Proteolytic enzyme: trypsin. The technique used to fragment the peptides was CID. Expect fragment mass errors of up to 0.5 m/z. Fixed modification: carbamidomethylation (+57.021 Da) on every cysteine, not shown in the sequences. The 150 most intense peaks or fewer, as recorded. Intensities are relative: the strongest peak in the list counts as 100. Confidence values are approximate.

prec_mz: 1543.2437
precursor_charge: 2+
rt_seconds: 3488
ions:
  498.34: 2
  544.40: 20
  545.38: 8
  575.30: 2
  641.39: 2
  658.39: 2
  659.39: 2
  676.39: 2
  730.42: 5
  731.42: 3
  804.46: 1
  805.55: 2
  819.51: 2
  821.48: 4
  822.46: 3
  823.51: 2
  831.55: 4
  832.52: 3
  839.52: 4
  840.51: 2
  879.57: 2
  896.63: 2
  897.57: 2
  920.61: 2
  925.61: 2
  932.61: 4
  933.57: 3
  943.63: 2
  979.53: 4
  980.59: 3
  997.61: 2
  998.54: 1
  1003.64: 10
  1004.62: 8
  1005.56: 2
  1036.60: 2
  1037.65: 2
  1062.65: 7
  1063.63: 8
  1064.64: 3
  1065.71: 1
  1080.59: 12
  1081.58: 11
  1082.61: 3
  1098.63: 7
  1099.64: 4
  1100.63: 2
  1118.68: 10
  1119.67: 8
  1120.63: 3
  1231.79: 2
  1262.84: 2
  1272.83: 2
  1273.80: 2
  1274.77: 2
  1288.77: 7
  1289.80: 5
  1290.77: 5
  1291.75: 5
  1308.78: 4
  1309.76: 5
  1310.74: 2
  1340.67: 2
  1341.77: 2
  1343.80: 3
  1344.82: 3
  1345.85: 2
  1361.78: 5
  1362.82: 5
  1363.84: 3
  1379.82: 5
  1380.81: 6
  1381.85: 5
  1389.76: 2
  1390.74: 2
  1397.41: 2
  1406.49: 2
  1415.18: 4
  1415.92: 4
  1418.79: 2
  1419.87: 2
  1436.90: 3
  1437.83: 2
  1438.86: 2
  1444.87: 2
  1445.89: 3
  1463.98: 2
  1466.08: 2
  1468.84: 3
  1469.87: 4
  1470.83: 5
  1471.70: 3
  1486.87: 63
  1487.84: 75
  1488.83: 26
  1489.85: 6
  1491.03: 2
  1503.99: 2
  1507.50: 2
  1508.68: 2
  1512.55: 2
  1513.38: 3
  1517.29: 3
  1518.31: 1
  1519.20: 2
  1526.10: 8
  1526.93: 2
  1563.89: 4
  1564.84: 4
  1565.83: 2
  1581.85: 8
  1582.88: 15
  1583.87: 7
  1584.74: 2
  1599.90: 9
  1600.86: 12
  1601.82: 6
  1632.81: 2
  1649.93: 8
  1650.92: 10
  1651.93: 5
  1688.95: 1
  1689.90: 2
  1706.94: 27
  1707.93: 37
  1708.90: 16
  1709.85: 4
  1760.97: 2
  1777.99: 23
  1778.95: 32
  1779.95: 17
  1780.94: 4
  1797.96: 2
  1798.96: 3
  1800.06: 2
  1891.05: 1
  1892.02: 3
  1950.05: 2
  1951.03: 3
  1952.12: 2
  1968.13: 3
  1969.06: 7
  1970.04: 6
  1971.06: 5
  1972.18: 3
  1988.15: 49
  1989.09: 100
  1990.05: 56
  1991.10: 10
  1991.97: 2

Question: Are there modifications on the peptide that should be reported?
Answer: Nope.

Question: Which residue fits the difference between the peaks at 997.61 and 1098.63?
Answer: The match is threonine (T): gap 101.02, residue mass 101.05.

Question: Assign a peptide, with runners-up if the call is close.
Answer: CPGFLTYGTTPIAGYPTGIDATTWPNWK, probability 0.99

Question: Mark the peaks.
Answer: y4 (544.40), y5 (730.42), y6 (831.55), y7 (932.61), y8 (1003.64), y9 (1118.68), y10 (1231.79), y11 (1288.77), y13 (1486.87), y14 (1649.93), y15 (1706.94), y16 (1777.99), y18 (1988.15), b5 (575.30), b7 (839.52), b9 (997.61), b10 (1098.63), b12 (1308.78), b13 (1379.82), b14 (1436.90), b15 (1599.90), b19 (1968.13), y13-H2O (1468.84), y13-NH3 (1469.87), b7-H2O (821.48), b9-H2O (979.53), b10-H2O (1080.59), b12-H2O (1290.77), b13-H2O (1361.78), b14-H2O (1418.79), b15-H2O (1581.85), b15-NH3 (1582.88), b19-H2O (1950.05), y4 isotope (545.38), y5 isotope (731.42), b7-H2O isotope (822.46), b7 isotope (840.51), y7 isotope (933.57), b9 isotope (998.54), y8 isotope (1004.62), b10 isotope (1099.64), y9 isotope (1119.67), y11 isotope (1289.80), b14-H2O isotope (1419.87), b14 isotope (1437.83), y13-NH3 isotope (1470.83), b15-NH3 isotope (1583.87), y14 isotope (1650.92)